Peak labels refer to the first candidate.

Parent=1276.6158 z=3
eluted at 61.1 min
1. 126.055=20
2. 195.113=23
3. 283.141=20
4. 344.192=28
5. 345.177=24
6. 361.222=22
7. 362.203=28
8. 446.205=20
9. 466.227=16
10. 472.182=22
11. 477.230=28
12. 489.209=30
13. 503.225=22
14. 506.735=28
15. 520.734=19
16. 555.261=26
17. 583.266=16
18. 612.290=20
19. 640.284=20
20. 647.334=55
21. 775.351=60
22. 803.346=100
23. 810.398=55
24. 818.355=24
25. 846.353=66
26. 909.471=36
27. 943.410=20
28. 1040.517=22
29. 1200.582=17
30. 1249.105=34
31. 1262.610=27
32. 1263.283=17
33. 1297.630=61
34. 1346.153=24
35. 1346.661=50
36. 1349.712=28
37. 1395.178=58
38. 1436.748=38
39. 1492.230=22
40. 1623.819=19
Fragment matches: 362.20 [y3 +QSK]; 477.23 [y4 +D]; 647.33 [y6 +GL]; 810.40 [y7 +Y]; 909.47 [y8 +V]; 1040.52 [y9 +M]; 1349.71 [y12 +PVL]; 1436.75 [y13 +S]; 1200.58 [y22++]; 1249.11 [y23++ +P]; 1297.63 [y24++ +P]; 1346.15 [y25++ +P]; 489.21 [b4]; 846.35 [b7 +YGH]; 943.41 [b8 +P]; 520.73 [b9++ +P]; 344.19 [y3-H2O]; 345.18 [y3-NH3]; 472.18 [b4-NH3]; 818.36 [a7]; 195.11 [PP internal]; 283.14 [GPQ internal]; 446.21 [GPQY internal]; 583.27 [PQYGH internal]; 1346.66 [y25++ iso1]
Candidate: [+43.0058]-YGPQYGHPPPPPPPPEYGPHADSPVLMVYGLDQSK
Confidence in the match: good
Alternative assignments: -
Modified residues: carbamylation on the N-terminus | Chemical formula: C177H251N43O51S | Precursor mass error: +4.3 ppm | Cleavages seen: 16 of 34 | Source protein: Heterogeneous nuclear ribonucleoprotein L (HNRNPL, P14866) | Protein positions: 359-393 | Protein's organism: Homo sapiens | Measured neutral mass: 3826.826 Da

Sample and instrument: The sample is from Homo sapiens. Conditions of this sample: clinical group: histologically normal; time: adult; material: CD4+ T cells; extract: basic reversed-phase peptide fractionation; method: basic reversed-phase fractionation, LTQ Orbitrap Elite; fraction: 22. Proteins were proteolysed with trypsin. Precursor fragmentation: HCD.